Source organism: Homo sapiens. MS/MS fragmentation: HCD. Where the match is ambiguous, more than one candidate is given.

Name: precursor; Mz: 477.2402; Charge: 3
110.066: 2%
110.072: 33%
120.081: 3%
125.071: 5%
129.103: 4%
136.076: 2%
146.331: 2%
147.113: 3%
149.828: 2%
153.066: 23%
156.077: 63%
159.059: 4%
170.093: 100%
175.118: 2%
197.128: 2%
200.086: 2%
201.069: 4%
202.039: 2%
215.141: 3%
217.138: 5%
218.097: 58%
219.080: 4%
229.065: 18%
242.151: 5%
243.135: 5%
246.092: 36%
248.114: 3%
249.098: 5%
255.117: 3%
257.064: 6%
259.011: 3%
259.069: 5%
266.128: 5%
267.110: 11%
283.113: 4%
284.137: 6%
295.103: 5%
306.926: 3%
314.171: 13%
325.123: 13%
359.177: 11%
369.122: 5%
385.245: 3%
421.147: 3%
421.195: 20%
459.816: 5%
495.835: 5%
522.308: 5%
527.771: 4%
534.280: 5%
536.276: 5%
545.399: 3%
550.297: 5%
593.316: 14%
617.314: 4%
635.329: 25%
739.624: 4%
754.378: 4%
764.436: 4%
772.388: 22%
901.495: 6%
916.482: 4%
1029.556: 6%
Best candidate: NMLEAVHTIHQH
Estimated confidence: confident
Not ruled out: none close
Monoisotopic mass: 1428.6932 Da | Explained intensity: 54% | Bonds covered: 8 of 11 | Taxon: Homo sapiens | Observed mass: 1428.699 Da | Order not shown by the fragments: N1-M2, E4-V6
Fragment assignments:
m/z 156.077: y1
m/z 284.137: y2
m/z 421.195: y3
m/z 534.280: y4
m/z 635.329: y5
m/z 772.388: y6
m/z 536.276: y9++
m/z 246.092: b2
m/z 359.177: b3
m/z 266.128: y2-H2O
m/z 267.110: y2-NH3
m/z 617.314: y5-H2O
m/z 754.378: y6-H2O
m/z 229.065: b2-NH3
m/z 218.097: a2
m/z 197.128: TI-H2O internal
m/z 215.141: TI internal
m/z 243.135: LE internal
m/z 314.171: LEA internal
m/z 110.072: imm. H